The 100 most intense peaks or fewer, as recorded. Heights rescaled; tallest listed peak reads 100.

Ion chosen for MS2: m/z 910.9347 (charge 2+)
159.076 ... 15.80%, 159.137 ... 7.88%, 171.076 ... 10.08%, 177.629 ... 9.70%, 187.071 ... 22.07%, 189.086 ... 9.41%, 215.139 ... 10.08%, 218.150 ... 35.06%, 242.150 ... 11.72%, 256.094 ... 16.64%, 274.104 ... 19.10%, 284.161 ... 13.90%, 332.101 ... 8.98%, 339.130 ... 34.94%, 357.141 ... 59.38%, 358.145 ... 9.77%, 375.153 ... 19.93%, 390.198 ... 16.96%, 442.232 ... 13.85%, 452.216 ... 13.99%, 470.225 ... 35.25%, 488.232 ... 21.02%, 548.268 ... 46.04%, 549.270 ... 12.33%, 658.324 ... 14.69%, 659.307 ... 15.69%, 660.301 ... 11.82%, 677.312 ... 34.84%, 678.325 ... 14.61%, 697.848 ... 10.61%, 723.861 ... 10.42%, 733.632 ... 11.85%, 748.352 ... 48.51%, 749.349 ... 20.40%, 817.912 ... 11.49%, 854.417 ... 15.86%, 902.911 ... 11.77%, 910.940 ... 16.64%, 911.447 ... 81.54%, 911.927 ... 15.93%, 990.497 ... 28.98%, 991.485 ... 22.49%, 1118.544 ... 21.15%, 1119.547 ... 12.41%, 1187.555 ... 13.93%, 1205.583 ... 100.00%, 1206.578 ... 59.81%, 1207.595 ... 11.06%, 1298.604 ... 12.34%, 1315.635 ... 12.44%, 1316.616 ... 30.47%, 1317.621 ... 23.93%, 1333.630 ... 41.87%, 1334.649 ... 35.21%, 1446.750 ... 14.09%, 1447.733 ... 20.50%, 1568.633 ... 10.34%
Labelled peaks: 218.150 y2 +AK; 390.198 y4 +GD; 548.268 y6 +GT; 677.312 y7 +E; 748.352 y8 +A; 990.497 y9 +K(gg); 1118.544 y10 +Q; 1205.583 y11 +S; 1333.630 y12 +Q; 723.861 y13^2 +L; 817.912 y15^2 +ST; 187.071 b2 +DA; 274.104 b3 +S; 375.153 b4 +T; 488.232 b5 +L; 659.307 y7-H2O; 1187.555 y11-H2O; 1315.635 y12-H2O; 1316.616 y12-NH3; 658.324 y12-H2O^2; 256.094 b3-H2O; 357.141 b4-H2O; 470.225 b5-H2O; 159.076 a2; 910.940 precursor^2; 171.076 int(ST-H2O); 189.086 int(ST); 215.139 int(TL); 242.150 int(LQ); 358.145 b4-H2O 13C; 549.270 y6 13C; 749.349 y8 13C; 1119.547 y10 13C; 1206.578 y11 13C; 1317.621 y12-NH3 13C
Shortlist:
#1 DASTLQSQK(gg)AEGTGDAK	very high
Molecular formula: C72H121N23O32; Theoretical neutral mass: 1819.8548 Da; Bond coverage: 12 of 16; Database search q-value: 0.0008; Source protein: High mobility group nucleosome-binding domain-containing protein 4 (HMGN4, O00479); Position in protein: 74-90; Species: Homo sapiens

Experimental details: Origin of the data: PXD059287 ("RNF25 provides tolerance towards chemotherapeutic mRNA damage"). The sample was prepared from Homo sapiens. Cleaved with trypsin. Fragmentation was carried out by HCD, with Q Exactive Plus as the instrument.